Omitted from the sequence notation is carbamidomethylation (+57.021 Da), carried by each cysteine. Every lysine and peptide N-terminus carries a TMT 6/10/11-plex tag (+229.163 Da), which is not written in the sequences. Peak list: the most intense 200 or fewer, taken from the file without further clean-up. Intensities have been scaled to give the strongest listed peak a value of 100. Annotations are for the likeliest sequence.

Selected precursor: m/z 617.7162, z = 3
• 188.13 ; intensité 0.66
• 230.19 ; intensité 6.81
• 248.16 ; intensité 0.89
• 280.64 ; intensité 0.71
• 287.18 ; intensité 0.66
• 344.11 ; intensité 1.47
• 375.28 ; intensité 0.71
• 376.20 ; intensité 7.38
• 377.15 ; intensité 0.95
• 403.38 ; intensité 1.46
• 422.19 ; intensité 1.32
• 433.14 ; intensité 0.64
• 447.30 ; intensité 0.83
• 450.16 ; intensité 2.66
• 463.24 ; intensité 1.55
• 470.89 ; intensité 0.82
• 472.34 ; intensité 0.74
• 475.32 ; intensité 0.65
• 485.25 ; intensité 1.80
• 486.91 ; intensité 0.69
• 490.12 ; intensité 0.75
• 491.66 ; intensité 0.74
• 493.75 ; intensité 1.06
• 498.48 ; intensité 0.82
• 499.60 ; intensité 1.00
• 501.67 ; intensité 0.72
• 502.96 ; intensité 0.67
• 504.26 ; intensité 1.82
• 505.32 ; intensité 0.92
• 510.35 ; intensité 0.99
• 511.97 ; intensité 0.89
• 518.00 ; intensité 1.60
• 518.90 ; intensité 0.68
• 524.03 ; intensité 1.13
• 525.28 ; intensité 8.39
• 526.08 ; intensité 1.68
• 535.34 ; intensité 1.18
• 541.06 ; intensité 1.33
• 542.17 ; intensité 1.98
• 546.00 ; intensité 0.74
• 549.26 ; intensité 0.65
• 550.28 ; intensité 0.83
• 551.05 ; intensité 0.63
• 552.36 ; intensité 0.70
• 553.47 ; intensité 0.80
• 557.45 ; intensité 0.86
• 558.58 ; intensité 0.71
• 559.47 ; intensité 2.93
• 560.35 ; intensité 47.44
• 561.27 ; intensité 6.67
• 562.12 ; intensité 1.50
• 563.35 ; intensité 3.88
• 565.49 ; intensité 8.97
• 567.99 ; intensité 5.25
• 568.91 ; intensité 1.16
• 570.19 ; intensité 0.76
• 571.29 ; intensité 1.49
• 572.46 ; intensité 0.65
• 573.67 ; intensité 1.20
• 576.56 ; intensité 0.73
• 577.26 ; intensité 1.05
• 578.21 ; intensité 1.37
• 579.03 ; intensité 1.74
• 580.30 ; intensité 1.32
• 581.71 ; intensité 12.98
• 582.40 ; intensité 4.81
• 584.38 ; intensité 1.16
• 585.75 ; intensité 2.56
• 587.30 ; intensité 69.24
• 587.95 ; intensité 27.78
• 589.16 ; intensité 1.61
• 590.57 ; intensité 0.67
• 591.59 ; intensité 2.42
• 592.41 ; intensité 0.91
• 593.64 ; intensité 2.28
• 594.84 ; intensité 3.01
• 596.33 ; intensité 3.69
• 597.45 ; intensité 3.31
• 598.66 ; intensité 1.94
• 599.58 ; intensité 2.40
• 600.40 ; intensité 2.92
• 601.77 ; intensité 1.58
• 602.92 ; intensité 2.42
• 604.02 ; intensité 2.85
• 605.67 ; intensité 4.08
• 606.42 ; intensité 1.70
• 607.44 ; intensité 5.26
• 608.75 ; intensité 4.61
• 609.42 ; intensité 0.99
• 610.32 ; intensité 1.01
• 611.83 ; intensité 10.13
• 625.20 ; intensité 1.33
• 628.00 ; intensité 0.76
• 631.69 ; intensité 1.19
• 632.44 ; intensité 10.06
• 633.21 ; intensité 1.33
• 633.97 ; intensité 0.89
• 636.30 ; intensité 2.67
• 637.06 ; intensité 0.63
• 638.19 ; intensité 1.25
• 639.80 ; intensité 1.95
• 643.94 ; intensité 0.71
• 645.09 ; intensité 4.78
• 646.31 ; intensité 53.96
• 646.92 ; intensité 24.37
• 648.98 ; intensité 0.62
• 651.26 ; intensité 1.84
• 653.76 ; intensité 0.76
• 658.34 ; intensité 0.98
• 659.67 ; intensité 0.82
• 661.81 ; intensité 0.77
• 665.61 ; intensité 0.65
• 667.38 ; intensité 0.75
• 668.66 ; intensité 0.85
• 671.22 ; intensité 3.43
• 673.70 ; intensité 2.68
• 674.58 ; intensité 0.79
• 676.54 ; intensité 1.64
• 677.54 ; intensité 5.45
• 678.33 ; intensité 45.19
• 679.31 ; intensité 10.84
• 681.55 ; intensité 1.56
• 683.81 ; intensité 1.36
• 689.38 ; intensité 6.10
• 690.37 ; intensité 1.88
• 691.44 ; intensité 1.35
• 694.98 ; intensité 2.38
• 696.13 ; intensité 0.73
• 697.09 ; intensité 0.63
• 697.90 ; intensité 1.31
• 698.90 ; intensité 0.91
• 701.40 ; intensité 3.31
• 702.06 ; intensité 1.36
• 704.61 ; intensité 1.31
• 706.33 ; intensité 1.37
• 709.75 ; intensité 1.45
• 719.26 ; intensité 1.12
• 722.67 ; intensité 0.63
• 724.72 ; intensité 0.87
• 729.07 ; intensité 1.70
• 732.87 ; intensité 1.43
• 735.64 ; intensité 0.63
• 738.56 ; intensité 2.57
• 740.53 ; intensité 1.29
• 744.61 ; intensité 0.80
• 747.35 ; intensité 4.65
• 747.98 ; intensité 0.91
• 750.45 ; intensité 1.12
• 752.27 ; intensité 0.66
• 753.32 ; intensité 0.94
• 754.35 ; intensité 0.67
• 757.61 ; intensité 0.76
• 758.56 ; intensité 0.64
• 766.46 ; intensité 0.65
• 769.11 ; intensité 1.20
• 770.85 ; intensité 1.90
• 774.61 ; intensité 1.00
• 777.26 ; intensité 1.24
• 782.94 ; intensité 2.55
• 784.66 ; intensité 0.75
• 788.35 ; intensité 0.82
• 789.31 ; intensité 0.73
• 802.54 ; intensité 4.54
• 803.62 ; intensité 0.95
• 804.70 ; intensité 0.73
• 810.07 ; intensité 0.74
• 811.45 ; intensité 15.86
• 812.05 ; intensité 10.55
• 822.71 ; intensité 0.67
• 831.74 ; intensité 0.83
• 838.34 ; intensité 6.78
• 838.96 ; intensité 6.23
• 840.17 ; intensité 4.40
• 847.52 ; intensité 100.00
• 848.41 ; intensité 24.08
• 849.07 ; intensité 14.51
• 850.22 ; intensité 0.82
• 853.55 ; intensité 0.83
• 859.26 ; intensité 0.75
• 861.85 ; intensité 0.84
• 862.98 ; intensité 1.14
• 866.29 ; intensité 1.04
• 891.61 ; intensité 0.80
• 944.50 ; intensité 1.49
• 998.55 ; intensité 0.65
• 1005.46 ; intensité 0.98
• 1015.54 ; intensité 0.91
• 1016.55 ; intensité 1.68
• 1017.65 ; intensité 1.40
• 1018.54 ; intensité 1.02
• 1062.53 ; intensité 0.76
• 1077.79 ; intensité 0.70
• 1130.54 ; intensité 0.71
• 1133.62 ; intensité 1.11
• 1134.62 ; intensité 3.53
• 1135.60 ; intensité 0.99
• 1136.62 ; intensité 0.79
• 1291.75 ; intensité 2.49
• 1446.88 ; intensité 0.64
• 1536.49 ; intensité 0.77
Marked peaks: none made
Interpretation: unknown
Observed mass: 1850.127 Da

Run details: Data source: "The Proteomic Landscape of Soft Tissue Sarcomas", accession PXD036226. Source organism: Homo sapiens. Conditions of this sample: material: formalin-fixed paraffin-embedded tumour tissue; clinical group: soft tissue sarcoma; mixed: 10 sarcoma patient samples plus pooled reference; fraction: high-pH fraction 05. For digestion, trypsin was used. Fragmentation by CID; spectra measured on Orbitrap Fusion Lumos. Fragment tolerance: 0.5 m/z.